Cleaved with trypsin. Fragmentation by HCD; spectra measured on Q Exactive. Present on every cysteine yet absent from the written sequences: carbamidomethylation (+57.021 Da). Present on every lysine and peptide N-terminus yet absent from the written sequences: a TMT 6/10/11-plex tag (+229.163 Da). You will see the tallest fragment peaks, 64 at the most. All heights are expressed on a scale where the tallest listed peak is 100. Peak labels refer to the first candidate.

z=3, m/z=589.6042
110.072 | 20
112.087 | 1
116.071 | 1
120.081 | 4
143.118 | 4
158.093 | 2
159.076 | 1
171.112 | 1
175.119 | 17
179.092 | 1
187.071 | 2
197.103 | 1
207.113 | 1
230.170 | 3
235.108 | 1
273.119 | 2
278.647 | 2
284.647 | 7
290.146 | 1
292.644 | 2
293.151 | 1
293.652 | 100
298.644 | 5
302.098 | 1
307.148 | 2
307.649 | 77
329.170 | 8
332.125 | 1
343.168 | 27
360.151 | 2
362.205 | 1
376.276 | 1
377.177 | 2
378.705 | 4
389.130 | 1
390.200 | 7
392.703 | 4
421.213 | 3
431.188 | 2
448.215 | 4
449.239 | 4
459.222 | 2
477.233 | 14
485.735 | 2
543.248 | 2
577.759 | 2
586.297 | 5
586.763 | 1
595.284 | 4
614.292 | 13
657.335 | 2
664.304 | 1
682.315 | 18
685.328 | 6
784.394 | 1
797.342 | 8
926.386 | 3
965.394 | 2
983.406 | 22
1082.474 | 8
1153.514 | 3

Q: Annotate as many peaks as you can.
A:
110.072: imm(H)
112.087: imm(R-NH3)
120.081: imm(F)
143.118: internal-AV-CO
158.093: y1-NH3+
159.076: internal-AS
171.112: internal-AV
175.119: y1+
187.071: internal-GE
207.113: internal-SF-CO
230.170: tag ion
235.108: internal-SF
273.119: y2-NH3+
290.146: y2+
298.644: b3-H2O++
302.098: internal-GED
307.649: b3++
343.168: b4++
360.151: y3-NH3+
362.205: a1+
377.177: y3+
389.130: internal-GEDS
390.200: b1+
392.703: b5++
421.213: b6++
431.188: y4-NH3+
448.215: y4+
449.239: a2+
459.222: b2-H2O+
477.233: b2+
485.735: b7++
543.248: b8++
577.759: b9-H2O++
586.297: a3+
586.763: b9++
595.284: y5+
614.292: b3+
657.335: a4+
664.304: y6-H2O+
682.315: y6+
685.328: b4+
784.394: b5+
797.342: y7+
926.386: y8+
965.394: y9-H2O+
983.406: y9+
1082.474: y10+
1153.514: y11+

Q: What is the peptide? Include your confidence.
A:
1. CSHAVGEDSFASDR (prob. 0.99)